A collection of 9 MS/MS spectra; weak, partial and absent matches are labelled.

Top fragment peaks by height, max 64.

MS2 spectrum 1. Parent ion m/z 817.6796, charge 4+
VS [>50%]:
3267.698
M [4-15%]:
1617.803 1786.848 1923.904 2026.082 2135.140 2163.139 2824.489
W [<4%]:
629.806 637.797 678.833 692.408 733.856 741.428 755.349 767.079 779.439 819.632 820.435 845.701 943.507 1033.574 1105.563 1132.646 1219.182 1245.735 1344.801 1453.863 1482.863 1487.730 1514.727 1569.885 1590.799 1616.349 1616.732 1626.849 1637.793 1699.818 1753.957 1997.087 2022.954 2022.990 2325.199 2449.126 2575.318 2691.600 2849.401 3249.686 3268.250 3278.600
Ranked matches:
  AGSTKYRLVGVLVHSGQASGGHYYSYIIQR: 0.90
Calculated monoisotopic mass: 3266.6949 Da
Mass error: -1.7 ppm
Explained intensity: 71%
From protein: Ubiquitin carboxyl-terminal hydrolase 9X (Usp9x, P70398)
Fragment matches: 3267.70 (p), 1923.90 (y17), 1786.85 (y16), 2135.14 (a22), 2163.14 (b22), 2026.08 (b21), 779.44 (y6), 1344.80 (b13), 1245.74 (b12), 1132.65 (b11), 1699.82 (y15), 2022.99 (y18), 692.41 (y5), 678.83 (y11++), 741.43 (b14++), 1514.73 (y13), 1105.56 (y8), 1753.96 (b17), 1033.57 (b10)

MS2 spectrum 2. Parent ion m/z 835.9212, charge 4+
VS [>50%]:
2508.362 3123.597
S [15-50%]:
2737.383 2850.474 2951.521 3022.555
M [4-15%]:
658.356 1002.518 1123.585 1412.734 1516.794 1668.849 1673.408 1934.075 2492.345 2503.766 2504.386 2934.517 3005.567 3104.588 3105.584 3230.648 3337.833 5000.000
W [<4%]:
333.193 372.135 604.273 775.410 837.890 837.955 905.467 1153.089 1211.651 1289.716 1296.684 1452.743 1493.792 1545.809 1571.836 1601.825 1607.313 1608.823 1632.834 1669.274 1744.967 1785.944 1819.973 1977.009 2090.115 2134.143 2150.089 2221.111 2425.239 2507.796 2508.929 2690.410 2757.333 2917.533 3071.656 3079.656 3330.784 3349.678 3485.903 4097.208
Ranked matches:
  GC[Carbamidomethyl]TATLGNFAKATFDAISKTYSYLTPDLWK: 0.90
Calculated monoisotopic mass: 3339.6486 Da
Mass error: +2.1 ppm
Explained intensity: 38%
From protein: Small ribosomal subunit protein uS5 (Rps2, P25444)
Fragment matches: 3123.60 (y28), 2951.52 (y26), 3022.56 (y27), 2737.38 (y24), 2850.47 (y25), 3105.58 (y28-H2O), 658.36 (y5), 2934.52 (y26-NH3), 1785.94 (y15), 604.27 (b6), 372.14 (b4-H2O), 1601.83 (y13), 333.19 (y2)

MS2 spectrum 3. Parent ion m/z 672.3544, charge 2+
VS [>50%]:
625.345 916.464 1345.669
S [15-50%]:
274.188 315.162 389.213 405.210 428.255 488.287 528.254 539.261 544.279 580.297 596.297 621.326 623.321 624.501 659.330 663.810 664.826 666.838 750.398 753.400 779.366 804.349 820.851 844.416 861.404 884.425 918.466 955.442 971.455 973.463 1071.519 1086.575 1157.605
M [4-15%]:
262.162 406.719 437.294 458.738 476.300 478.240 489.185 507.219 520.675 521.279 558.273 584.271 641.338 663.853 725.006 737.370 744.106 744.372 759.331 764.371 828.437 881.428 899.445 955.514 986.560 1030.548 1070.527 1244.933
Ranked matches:
  VSAGIYQHVDVR: 0.99
Calculated monoisotopic mass: 1342.6993 Da
Mass error: -3.8 ppm
Explained intensity: 34%
Fragment matches: 916.46 (y7), 625.35 (y5), 315.16 (b4), 488.29 (y4), 1157.61 (y10), 405.21 (int(IYQ)), 274.19 (y2), 753.40 (y6), 428.26 (b5), 1086.58 (y9), 389.21 (y3), 528.25 (int(YQHV)), 955.51 (b9), 663.85 (p-NH3++), 1070.53 (b10), 458.74 (y7++), 899.45 (y7-NH3)

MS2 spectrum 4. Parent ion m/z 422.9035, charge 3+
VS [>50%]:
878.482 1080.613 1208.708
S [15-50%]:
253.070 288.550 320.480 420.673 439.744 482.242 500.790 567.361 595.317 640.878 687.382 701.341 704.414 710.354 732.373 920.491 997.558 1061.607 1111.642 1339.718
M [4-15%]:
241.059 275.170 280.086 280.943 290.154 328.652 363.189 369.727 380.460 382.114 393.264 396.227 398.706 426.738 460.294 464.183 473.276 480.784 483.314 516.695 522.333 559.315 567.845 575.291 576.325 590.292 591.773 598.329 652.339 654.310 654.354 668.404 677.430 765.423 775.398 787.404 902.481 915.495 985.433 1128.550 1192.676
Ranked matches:
  AFAVSSHLGIHK: 0.99
Calculated monoisotopic mass: 1265.6881 Da
Mass error: +0.5 ppm
Explained intensity: 18%
From protein: Zinc finger protein 971 (Zfp971, A2BFG8)
Fragment matches: 878.48 (y8), 567.36 (y5), 704.41 (y6), 439.74 (y8++), 687.38 (y6-NH3), 396.23 (y7++), 598.33 (y11++), 290.15 (b3)

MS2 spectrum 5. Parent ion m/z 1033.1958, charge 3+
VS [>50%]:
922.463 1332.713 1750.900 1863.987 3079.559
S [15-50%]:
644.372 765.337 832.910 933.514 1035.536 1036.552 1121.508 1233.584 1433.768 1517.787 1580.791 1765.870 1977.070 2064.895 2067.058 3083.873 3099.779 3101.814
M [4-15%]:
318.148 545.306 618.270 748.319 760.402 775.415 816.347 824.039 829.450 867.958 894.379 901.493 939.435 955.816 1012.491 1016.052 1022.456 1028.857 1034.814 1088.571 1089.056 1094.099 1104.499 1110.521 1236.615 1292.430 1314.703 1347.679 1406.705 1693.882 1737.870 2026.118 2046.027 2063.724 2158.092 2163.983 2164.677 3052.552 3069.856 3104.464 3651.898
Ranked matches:
  SELSSNFEQVILGLM[Oxidation]TPTVLYDVQELR: 0.99
Calculated monoisotopic mass: 3096.5689 Da
Mass error: -1.1 ppm
Explained intensity: 53%
From protein: Annexin A4 (Anxa4, P97429)
Fragment matches: 1332.71 (y11), 922.46 (y7), 1863.99 (y16), 1750.90 (y15), 1977.07 (y17), 1580.79 (y13), 1517.79 (b14), 1765.87 (b16), 1433.77 (y12), 644.37 (y5), 1121.51 (b10), 1035.54 (y8), 765.34 (b7), 1347.68 (b12), 748.32 (b7-NH3), 1693.88 (y14), 894.38 (b8), 545.31 (y4), 1104.50 (b10-NH3), 2158.09 (b20-H2O), 2046.03 (b19-NH3), 1022.46 (b9), 618.27 (b6), 318.15 (int(GLM[Oxidation])), 1314.70 (y11-H2O), 1737.87 (a16), 1094.10 (y19-NH3++)

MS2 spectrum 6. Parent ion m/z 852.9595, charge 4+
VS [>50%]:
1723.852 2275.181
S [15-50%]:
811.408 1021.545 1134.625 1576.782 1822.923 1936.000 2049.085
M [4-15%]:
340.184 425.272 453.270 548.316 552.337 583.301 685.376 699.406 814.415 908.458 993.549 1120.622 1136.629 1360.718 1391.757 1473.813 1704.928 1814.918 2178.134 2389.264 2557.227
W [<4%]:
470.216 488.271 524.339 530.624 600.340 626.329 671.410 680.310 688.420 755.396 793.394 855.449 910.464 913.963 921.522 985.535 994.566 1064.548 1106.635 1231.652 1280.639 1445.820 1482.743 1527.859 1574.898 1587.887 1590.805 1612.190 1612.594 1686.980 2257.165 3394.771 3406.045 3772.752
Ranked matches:
  GQHFLLDPLLPELLVFPAQTDLHEHPLYR: 0.99
Calculated monoisotopic mass: 3407.8030 Da
Mass error: +1.7 ppm
Explained intensity: 80%
From protein: 28S rRNA (cytosine-C(5))-methyltransferase (Nsun5, Q8K4F6)
Fragment matches: 2275.18 (y19), 1723.85 (y14), 1576.78 (y13), 1822.92 (y15), 1134.63 (b10), 1936.00 (y16), 811.41 (b7), 1021.55 (b9), 2049.09 (y17), 552.34 (int(PELLV)), 1360.72 (b12), 908.46 (b8), 548.32 (y4), 1473.81 (b13), 699.41 (int(PELLVF)), 685.38 (y5), 453.27 (int(LLPE)), 2178.13 (y18), 583.30 (b5), 340.18 (b6-NH3++), 814.42 (y6), 993.55 (a9), 793.39 (b7-H2O), 470.22 (b4), 1106.64 (a10), 2257.17 (y19-H2O), 1064.55 (y8), 1445.82 (a13), 1280.64 (y10)

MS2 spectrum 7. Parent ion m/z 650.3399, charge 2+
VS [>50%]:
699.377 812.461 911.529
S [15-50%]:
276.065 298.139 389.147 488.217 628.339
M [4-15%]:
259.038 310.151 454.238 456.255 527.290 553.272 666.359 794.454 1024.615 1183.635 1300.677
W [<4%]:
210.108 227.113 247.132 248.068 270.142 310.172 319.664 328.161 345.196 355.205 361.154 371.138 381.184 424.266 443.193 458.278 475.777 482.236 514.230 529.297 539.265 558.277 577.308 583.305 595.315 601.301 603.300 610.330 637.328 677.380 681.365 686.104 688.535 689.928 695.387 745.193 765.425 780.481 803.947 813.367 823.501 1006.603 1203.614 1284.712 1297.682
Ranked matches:
  DC[Carbamidomethyl]LVLATATHAK: 0.99
Calculated monoisotopic mass: 1298.6653 Da
Mass error: -0.0 ppm
Explained intensity: 75%
From protein: Gem-associated protein 5 (Gemin5, Q8BX17)
Fragment matches: 812.46 (y8), 699.38 (y7), 911.53 (y9), 389.15 (b3), 276.07 (b2), 628.34 (y6), 488.22 (b4), 1024.62 (y10), 527.29 (y5), 794.45 (y8-H2O), 456.26 (y4), 310.15 (int(ATH)), 355.21 (y3), 681.37 (y7-H2O), 361.15 (a3), 371.14 (b3-H2O), 1006.60 (y10-H2O), 601.30 (b5), 248.07 (a2), 610.33 (y6-H2O)

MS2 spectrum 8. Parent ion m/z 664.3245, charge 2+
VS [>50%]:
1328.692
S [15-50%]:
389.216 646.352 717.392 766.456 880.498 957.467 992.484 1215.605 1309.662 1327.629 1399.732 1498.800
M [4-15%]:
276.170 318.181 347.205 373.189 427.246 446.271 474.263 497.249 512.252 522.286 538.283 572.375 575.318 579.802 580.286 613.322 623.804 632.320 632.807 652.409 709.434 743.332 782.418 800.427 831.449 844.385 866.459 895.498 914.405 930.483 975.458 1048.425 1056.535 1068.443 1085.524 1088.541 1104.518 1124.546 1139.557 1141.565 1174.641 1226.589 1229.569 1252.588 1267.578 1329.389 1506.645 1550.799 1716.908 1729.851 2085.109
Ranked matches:
  TSFQM[Oxidation]AAEWLK: 0.90
Calculated monoisotopic mass: 1326.6278 Da
Mass error: +5.0 ppm
Explained intensity: 22%
From protein: Exportin-5 (Xpo5, Q924C1)
Fragment matches: 1327.63 (p), 717.39 (y6), 992.48 (y8), 646.35 (y5), 1139.56 (y9), 800.43 (y7-CH4SO), 975.46 (y8-NH3), 1226.59 (y10), 446.27 (y3), 575.32 (y4), 632.32 (p-CH4SO++), 1068.44 (b9)

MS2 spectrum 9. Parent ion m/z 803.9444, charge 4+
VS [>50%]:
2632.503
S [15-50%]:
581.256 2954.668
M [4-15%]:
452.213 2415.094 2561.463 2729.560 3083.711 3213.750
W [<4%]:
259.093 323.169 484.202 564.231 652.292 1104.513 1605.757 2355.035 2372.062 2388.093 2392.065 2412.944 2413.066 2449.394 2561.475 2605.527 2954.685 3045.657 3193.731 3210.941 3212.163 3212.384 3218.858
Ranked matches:
  [Acetyl]-APSADPGMVRMALLLLPPLWLLPLTGGSQR: 0.60
Fragment matches: 2632.50 (y24), 581.26 (b6), 2729.56 (y25), 484.20 (b5)

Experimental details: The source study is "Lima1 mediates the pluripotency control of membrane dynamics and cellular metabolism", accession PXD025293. Biological source: Mus musculus. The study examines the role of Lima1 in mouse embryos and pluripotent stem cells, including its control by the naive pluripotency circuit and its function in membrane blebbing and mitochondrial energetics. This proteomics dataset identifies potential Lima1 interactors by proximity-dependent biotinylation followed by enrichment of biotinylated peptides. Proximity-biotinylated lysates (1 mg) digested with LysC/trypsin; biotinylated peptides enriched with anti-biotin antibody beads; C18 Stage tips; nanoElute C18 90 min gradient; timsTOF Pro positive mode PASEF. Proteins were proteolysed with trypsin. Acquired on timsTOF Pro. Where isotope peaks gave a fragment's charge, it was converted to its singly charged m/z.